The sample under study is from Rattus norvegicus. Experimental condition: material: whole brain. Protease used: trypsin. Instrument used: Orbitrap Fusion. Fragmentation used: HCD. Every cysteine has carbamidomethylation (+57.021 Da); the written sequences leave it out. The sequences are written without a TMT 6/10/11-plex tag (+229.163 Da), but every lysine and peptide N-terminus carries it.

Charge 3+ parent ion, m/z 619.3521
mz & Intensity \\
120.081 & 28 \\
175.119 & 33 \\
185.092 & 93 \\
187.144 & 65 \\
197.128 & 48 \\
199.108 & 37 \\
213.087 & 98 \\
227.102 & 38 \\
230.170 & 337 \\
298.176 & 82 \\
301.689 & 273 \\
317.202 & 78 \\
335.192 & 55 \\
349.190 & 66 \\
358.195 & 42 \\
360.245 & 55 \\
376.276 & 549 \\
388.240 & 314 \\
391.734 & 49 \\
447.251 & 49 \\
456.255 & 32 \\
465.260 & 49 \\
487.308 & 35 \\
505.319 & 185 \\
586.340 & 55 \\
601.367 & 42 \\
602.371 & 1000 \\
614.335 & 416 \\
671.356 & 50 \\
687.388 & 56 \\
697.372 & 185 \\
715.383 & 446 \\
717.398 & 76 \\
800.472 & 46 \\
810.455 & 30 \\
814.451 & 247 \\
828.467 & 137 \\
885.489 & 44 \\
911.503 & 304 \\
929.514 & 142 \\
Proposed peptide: SAPETLTLPDPEK (99%)
PTMs: only the fixed ones
Theoretical neutral mass: 1855.0344 Da
Share of listed intensity explained: 88%
Backbone bonds with an ion: 11 of 12
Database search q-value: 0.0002
Annotated peaks: 376.276 y1, 505.319 y2, 602.371 y3, 301.689 y3^2, 717.398 y4, 814.451 y5, 317.202 b1, 388.240 b2, 614.335 b4, 715.383 b5, 828.467 b6, 929.514 b7, 487.308 y2-H2O, 697.372 b5-H2O, 810.455 b6-H2O, 911.503 b7-H2O, 360.245 a2, 586.340 a4, 687.388 a5, 800.472 a6, 185.092 internal PD-CO, 199.108 internal PE-CO, 213.087 internal PD, 227.102 internal PE, 230.170 intact tag